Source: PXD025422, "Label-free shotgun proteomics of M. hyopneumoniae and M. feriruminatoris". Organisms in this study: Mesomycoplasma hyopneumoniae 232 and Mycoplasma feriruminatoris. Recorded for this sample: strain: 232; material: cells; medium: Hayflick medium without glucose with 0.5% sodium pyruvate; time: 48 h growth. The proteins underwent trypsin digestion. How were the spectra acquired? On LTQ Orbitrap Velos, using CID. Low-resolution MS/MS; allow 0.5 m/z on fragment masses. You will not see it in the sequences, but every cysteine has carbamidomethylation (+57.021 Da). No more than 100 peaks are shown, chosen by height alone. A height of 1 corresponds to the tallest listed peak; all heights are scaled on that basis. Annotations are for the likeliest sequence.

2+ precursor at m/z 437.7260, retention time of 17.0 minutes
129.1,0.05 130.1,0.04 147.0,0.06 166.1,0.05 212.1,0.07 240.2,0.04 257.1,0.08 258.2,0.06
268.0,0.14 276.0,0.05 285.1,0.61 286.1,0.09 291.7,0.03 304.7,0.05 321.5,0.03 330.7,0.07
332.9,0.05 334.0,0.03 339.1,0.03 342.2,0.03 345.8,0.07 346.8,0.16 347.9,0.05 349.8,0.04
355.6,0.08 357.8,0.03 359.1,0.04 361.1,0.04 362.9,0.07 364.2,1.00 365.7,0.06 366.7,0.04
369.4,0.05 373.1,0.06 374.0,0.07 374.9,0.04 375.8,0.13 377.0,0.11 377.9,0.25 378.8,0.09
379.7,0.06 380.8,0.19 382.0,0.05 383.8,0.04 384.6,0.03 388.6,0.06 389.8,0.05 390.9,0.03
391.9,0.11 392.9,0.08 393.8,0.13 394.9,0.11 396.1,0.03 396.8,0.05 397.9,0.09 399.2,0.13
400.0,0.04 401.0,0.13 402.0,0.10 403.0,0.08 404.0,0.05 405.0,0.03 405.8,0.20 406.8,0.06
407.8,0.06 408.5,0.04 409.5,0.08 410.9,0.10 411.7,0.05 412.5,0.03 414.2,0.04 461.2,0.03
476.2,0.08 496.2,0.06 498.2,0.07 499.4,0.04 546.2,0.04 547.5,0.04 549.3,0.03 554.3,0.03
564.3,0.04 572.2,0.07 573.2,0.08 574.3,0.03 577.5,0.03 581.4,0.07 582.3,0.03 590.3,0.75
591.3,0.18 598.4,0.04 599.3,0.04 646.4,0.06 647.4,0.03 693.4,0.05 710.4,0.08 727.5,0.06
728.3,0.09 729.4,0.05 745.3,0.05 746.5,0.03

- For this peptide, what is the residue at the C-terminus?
  Lysine (K).

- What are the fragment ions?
  147.0 is y1+; 276.0 is y2+; 476.2 is y4+; 590.3 is y5+; 364.2 is y6++; 285.1 is b2+; 399.2 is b3+; 498.2 is b4+; 728.3 is b6+; 129.1 is y1-H2O+; 572.2 is y5-H2O+; 257.1 is a2+; 400.0 is b3+ M+1; 591.3 is y5+ M+1; 729.4 is b6+ M+1

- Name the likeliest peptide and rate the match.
  FHNVTEK
Estimated confidence: very high, 99%
Could also be: none close

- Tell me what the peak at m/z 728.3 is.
  That peak, m/z 728.3, is b6+: the first 6 residues (FHNVTE), charge 1+.

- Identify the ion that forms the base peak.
  m/z 364.2 is due to y6++, that is, the last 6 residues (HNVTEK), charge 2+.

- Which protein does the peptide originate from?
  NADH oxidase (NOxase) (nox, Q601A3, Mesomycoplasma hyopneumoniae), residues 289 to 295.